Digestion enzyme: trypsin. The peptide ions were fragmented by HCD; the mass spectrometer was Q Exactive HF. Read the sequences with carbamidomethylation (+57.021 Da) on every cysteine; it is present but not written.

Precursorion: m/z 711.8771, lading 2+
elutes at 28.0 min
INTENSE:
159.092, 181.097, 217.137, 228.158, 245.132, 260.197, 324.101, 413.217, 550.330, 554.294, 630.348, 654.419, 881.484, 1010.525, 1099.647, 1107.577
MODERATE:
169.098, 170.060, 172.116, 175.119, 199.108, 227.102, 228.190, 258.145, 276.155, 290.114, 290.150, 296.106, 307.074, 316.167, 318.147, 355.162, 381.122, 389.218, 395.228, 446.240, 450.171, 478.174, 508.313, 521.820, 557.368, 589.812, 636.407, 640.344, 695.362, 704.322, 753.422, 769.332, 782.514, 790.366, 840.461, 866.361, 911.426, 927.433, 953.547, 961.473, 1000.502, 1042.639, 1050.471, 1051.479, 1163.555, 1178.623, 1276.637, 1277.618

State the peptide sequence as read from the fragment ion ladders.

The precursor at m/z 711.8771, charge 2+, has a neutral mass of 1421.740 Da.

y ladder from the C-terminus, baseline water + proton = 19.018:
y2 260.197: +241.179 = maybe K + L/I; order not shown
y 557.368: +297.171 = a gap that this step does not resolve
y 654.419: +97.051 = P
y 782.514: +128.095 = K
y 1042.639: +260.125 = maybe L/I + M(+15.99), or P + Y; order not shown
y 1099.647: +57.008 = G
From the last y ion up to MH+: 323.10 = maybe C(+57.02) + Y; order not shown

b ladder, read from the N-terminal end, beginning with a proton (1.007):
b2 324.101: +323.094 = maybe C(+57.02) + Y; order not shown
b3 381.122: +57.021 = G
b4 478.174: +97.052 = P
b6 769.332: +291.158 = maybe K + Y; order not shown
b 1050.471: +281.139 = a gap that this step does not resolve
b 1163.555: +113.084 = L/I
b 1276.637: +113.082 = L/I
From the final b ion to the full peptide (MH+, water subtracted): 128.10 = K

From b 478.174, y 782.514 and the neutral mass: 163.07 = Y
From b 1050.471, y 557.368 and the neutral mass: 184.08 = maybe P + S; order not shown

From these steps alone: <323.094>GPYKP<184.08>LLK. L stands for leucine or isoleucine, which have the same mass.

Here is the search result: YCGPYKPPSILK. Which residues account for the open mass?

323.094: YC(cam), 323.094 by calculation
184.08: PS, 184.085 by calculation
Total: 1421.738 Da calculated, 1421.740 Da from the precursor.

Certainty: very high, 99%
Annotated peaks: y2 = 260.197, a2 = 296.106, int GPY = 318.147, b2 = 324.101, b3 = 381.122, int PYK = 389.218, int PPSI = 395.228, int GPYK = 446.240, b4 = 478.174, int PPSIL = 508.313, y9^2 = 521.820, y10^2 = 550.330, y5 = 557.368, y11^2 = 630.348, y6-H2O = 636.407, y6 = 654.419, b6 = 769.332, y7 = 782.514, y9 = 1042.639, b9 = 1050.471, b9 M+1 = 1051.479, y10 = 1099.647, b10 = 1163.555, b11 = 1276.637